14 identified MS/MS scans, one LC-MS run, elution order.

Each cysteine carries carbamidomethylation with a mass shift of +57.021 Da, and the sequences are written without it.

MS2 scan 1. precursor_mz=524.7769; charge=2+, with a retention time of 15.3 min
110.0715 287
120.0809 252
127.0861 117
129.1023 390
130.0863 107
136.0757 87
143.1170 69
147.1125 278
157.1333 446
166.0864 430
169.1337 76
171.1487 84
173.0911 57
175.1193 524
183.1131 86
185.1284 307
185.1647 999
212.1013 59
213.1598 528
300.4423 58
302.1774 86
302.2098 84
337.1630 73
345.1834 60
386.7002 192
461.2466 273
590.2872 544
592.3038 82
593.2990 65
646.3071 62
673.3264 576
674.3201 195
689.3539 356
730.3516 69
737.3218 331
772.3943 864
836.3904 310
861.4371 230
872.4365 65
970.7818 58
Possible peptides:
* LVVM(+15.99)ENTAR [0.99]
Chemical formula: C43H77N13O15S
Precursor error: +0.9 ppm
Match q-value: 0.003
Species: Phaeodactylum tricornutum
Assigned peaks:
m/z 175.1193: y1
m/z 185.1647: a2
m/z 213.1598: b2
m/z 461.2466: y4
m/z 590.2872: y5
m/z 673.3264: y6-CH4SO
m/z 737.3218: y6
m/z 772.3943: y7-CH4SO
m/z 836.3904: y7

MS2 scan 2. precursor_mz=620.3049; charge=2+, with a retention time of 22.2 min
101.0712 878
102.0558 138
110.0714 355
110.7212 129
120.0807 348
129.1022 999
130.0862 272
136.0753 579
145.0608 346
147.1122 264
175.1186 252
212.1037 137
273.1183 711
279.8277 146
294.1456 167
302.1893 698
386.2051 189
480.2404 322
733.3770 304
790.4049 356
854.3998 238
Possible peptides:
* SGQLGPGVSYM(+15.99)K [0.90]
Chemical formula: C53H86N14O18S
Precursor error: -1.0 ppm
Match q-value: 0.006
Species: Phaeodactylum tricornutum
Assigned peaks:
m/z 101.0712: imm(Q)
m/z 129.1022: y1-H2O
m/z 130.0862: y1-NH3
m/z 136.0753: imm(Y)
m/z 145.0608: b2
m/z 147.1122: y1
m/z 212.1037: int. GPG
m/z 273.1183: b3
m/z 294.1456: y2
m/z 386.2051: b4
m/z 480.2404: y4-CH4SO
m/z 790.4049: y8-CH4SO
m/z 854.3998: y8

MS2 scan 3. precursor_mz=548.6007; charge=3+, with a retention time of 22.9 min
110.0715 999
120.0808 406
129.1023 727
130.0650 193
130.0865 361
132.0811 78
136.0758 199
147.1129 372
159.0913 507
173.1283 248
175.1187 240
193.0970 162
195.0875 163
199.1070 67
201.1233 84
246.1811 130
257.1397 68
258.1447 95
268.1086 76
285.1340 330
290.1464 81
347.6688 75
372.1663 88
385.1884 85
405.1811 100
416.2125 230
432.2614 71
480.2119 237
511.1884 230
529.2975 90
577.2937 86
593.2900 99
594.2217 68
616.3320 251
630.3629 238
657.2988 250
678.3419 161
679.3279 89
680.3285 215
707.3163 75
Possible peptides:
* HGGSGDM(+15.99)LKDPTWVK [0.90]
Chemical formula: C71H110N20O23S
Precursor error: +1.8 ppm
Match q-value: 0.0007
Species: Phaeodactylum tricornutum
Assigned peaks:
m/z 110.0715: imm(H)
m/z 129.1023: y1-H2O
m/z 130.0865: y1-NH3
m/z 147.1129: y1
m/z 159.0913: imm(W)
m/z 195.0875: b2
m/z 246.1811: y2
m/z 385.1884: int. PTW
m/z 432.2614: y3
m/z 511.1884: b6
m/z 630.3629: y5
Further peaks fit a co-eluting peptide: FHSLDGM(+15.99)SASIGM(+15.99)EK [z=3] - b2 285.1340, b3 372.1663, y4 480.2119, b6 657.2988, y6 680.3285

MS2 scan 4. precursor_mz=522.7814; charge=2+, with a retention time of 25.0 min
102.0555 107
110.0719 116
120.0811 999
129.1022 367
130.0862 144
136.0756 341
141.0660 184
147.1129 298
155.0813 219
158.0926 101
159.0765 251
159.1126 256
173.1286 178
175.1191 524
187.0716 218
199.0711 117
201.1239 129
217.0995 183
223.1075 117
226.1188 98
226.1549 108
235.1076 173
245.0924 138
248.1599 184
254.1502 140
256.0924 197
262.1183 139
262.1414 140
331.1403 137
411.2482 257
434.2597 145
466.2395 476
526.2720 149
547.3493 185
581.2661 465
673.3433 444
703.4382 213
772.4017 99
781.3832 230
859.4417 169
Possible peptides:
* EDPGVISVTK [0.90]
Chemical formula: C45H77N11O17
Precursor error: -1.6 ppm
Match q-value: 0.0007
Species: Phaeodactylum tricornutum
Assigned peaks:
m/z 102.0555: a1
m/z 129.1022: y1-H2O
m/z 130.0862: y1-NH3
m/z 147.1129: y1
m/z 248.1599: y2
m/z 434.2597: y4
m/z 547.3493: y5
m/z 703.4382: y7
Further peaks fit a co-eluting peptide: GESVFDVHR [z=2] - y1 175.1191, b2 187.0716, y3 411.2482, y4 526.2720, y5 673.3433, y7 859.4417

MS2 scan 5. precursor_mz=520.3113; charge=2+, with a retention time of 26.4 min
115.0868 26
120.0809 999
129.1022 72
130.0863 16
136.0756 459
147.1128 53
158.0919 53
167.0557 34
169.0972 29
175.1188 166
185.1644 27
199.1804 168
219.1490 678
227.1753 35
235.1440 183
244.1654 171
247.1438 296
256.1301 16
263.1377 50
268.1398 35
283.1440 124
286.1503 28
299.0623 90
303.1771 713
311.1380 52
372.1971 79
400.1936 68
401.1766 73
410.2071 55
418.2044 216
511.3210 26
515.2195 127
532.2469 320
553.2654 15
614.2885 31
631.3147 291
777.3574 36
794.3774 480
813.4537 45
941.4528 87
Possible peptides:
* LLTNSPAVPK [0.90]
Chemical formula: C47H82N12O14
Precursor error: +0.7 ppm
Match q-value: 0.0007
Species: Phaeodactylum tricornutum
Assigned peaks:
m/z 129.1022: y1-H2O
m/z 130.0863: y1-NH3
m/z 147.1128: y1
m/z 199.1804: a2
m/z 227.1753: b2
m/z 244.1654: y2
m/z 511.3210: y5
m/z 813.4537: y8

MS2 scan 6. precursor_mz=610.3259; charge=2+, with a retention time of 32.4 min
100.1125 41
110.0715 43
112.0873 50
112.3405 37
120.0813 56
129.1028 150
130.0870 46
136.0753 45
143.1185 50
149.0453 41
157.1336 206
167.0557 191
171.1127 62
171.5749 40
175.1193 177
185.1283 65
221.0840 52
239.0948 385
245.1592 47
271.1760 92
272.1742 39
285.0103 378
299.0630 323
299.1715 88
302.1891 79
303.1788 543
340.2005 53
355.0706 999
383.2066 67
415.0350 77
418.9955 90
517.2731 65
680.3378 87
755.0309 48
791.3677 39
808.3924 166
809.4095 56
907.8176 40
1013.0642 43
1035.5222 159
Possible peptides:
* LAGGIQYVDQR [0.99]
Chemical formula: C53H86N16O17
Precursor error: +1.3 ppm
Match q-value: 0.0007
Species: Phaeodactylum tricornutum
Assigned peaks:
m/z 112.0873: imm(R-NH3)
m/z 136.0753: imm(Y)
m/z 157.1336: a2
m/z 175.1193: y1
m/z 185.1283: b2
m/z 271.1760: a4
m/z 299.1715: b4
m/z 303.1788: y2
m/z 517.2731: y4
m/z 680.3378: y5
m/z 791.3677: y6-NH3
m/z 808.3924: y6
m/z 1035.5222: y9

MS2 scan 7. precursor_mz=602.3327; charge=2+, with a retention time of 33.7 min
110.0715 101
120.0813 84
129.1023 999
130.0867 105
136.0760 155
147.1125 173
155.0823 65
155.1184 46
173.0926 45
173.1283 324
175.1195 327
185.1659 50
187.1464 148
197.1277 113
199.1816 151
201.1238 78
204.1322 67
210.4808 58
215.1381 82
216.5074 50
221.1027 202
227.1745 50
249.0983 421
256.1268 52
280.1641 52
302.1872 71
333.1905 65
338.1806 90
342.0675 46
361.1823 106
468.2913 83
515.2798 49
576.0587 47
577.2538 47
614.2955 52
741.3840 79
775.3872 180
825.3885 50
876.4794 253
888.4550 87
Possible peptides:
* ITTIVVTDGER [0.98]
Chemical formula: C51H90N14O19
Precursor error: +0.1 ppm
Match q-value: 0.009
Species: Phaeodactylum tricornutum
Assigned peaks:
m/z 175.1195: y1
m/z 187.1464: a2
m/z 197.1277: b2-H2O
m/z 215.1381: b2
m/z 361.1823: y3
m/z 577.2538: y5
m/z 775.3872: y7

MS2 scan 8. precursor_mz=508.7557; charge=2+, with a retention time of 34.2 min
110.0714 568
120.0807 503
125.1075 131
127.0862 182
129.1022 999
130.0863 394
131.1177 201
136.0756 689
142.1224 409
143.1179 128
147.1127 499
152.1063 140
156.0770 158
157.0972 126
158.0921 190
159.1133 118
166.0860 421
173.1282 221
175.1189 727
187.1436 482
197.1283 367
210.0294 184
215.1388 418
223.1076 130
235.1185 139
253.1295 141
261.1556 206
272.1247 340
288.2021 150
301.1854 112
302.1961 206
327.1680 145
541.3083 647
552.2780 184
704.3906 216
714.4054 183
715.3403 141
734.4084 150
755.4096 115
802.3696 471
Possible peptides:
* LTSYFETR [0.98]
Chemical formula: C46H69N11O15
Precursor error: -0.6 ppm
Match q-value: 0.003
Species: Phaeodactylum tricornutum
Assigned peaks:
m/z 120.0807: imm(F)
m/z 136.0756: imm(Y)
m/z 158.0921: y1-NH3
m/z 175.1189: y1
m/z 187.1436: a2
m/z 197.1283: b2-H2O
m/z 215.1388: b2
m/z 552.2780: y4
m/z 715.3403: y5
m/z 802.3696: y6

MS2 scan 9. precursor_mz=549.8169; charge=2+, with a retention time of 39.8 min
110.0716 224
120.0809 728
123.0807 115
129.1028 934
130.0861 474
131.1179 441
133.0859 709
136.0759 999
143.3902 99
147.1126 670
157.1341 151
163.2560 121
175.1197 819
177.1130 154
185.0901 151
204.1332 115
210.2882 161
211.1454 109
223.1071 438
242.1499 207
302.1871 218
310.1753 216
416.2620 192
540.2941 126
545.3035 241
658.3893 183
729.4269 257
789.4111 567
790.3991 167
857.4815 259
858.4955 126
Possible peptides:
* LQQALEALGR [0.99]
Chemical formula: C47H83N15O15
Precursor error: -0.1 ppm
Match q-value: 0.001
Species: Phaeodactylum tricornutum
Assigned peaks:
m/z 175.1197: y1
m/z 242.1499: b2
m/z 416.2620: y4
m/z 545.3035: y5
m/z 658.3893: y6
m/z 729.4269: y7
m/z 857.4815: y8

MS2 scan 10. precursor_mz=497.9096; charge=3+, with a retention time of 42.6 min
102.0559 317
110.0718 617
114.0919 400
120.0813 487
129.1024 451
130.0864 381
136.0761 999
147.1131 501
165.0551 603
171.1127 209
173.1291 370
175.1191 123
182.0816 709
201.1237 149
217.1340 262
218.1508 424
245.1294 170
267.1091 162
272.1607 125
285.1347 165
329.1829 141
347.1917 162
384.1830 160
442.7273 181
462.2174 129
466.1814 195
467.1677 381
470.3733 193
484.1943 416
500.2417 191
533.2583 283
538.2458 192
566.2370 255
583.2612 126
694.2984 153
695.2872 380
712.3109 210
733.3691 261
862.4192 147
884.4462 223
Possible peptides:
* TPFFHESIADEAK [0.99]
Chemical formula: C68H98N16O22
Precursor error: +1.9 ppm
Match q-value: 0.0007
Species: Phaeodactylum tricornutum
Assigned peaks:
m/z 102.0559: imm(E)
m/z 110.0718: imm(H)
m/z 120.0813: imm(F)
m/z 129.1024: y1-H2O
m/z 130.0864: y1-NH3
m/z 147.1131: y1
m/z 171.1127: a2
m/z 201.1237: y2-NH3
m/z 218.1508: y2
m/z 272.1607: int. SIA
m/z 329.1829: y3-H2O
m/z 347.1917: y3
m/z 462.2174: y4
m/z 500.2417: y9++
m/z 533.2583: y5
m/z 733.3691: y7
m/z 862.4192: y8

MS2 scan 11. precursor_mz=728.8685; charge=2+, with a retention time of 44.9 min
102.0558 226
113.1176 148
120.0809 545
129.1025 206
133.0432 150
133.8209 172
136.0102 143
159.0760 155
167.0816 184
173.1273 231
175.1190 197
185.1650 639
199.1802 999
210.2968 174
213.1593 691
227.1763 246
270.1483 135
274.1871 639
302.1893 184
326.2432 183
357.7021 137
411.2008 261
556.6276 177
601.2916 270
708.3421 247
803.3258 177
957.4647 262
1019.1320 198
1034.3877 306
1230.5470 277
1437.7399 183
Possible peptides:
* LITGDLENPDDVR [0.90]
Chemical formula: C61H101N17O24
Precursor error: +1.3 ppm
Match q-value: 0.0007
Species: Phaeodactylum tricornutum
Assigned peaks:
m/z 102.0558: imm(E)
m/z 175.1190: y1
m/z 199.1802: a2
m/z 227.1763: b2
m/z 274.1871: y2
m/z 601.2916: y5
m/z 957.4647: y8
m/z 1230.5470: y11

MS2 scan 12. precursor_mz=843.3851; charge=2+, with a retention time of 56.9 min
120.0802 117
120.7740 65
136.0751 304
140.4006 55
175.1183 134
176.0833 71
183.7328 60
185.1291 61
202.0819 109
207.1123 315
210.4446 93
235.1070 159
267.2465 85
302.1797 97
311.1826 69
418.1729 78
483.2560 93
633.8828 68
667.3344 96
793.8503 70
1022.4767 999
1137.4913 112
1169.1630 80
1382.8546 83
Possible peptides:
* SFSNLDPEEEVTYR [0.90]
Chemical formula: C73H108N18O28
Precursor error: -1.4 ppm
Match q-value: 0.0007
Species: Phaeodactylum tricornutum
Assigned peaks:
m/z 120.0802: imm(F)
m/z 136.0751: imm(Y)
m/z 175.1183: y1
m/z 202.0819: int. SN
m/z 207.1123: a2
m/z 235.1070: b2
m/z 418.1729: b4-H2O
m/z 667.3344: y5
m/z 1022.4767: y8
m/z 1137.4913: y9

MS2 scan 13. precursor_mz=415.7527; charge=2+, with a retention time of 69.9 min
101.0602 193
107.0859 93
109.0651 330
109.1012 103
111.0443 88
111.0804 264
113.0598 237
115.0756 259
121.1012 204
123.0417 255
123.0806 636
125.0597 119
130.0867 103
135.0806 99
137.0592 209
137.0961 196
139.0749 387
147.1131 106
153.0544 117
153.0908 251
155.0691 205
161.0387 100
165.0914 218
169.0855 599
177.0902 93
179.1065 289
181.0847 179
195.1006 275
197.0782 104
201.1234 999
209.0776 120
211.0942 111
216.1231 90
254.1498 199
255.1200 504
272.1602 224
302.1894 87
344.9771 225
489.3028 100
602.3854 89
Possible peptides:
* DLLSALAK [0.90]
Chemical formula: C37H67N9O12
Precursor error: -0.1 ppm
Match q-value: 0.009
Species: Phaeodactylum tricornutum
Assigned peaks:
m/z 130.0867: y1-NH3
m/z 147.1131: y1
m/z 201.1234: a2
m/z 489.3028: y5
m/z 602.3854: y6

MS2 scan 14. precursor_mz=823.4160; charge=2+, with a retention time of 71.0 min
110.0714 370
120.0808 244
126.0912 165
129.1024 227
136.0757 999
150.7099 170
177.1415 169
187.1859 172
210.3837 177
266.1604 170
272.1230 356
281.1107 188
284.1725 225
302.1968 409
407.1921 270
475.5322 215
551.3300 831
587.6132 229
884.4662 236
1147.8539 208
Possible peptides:
* VGDYVDIFADPAVHK [0.90]
Chemical formula: C76H112N18O23
Precursor error: +1.6 ppm
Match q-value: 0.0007
Species: Phaeodactylum tricornutum
Assigned peaks:
m/z 110.0714: imm(H)
m/z 120.0808: imm(F)
m/z 129.1024: a2
m/z 136.0757: imm(Y)
m/z 266.1604: y2-H2O
m/z 272.1230: b3
m/z 284.1725: y2
m/z 551.3300: y5
m/z 884.4662: y8

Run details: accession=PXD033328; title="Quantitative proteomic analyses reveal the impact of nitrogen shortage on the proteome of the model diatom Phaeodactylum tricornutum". Source species: Phaeodactylum tricornutum. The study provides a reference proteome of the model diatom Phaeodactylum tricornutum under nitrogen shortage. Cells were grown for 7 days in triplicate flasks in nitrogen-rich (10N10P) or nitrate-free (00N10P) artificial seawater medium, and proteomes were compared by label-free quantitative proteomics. Sample conditions: strain: Pt1 CCMP2561; material: cells; time: 7 days. Peptides were produced with trypsin as the protease. Precursors were fragmented using HCD; instrument: Q Exactive HF.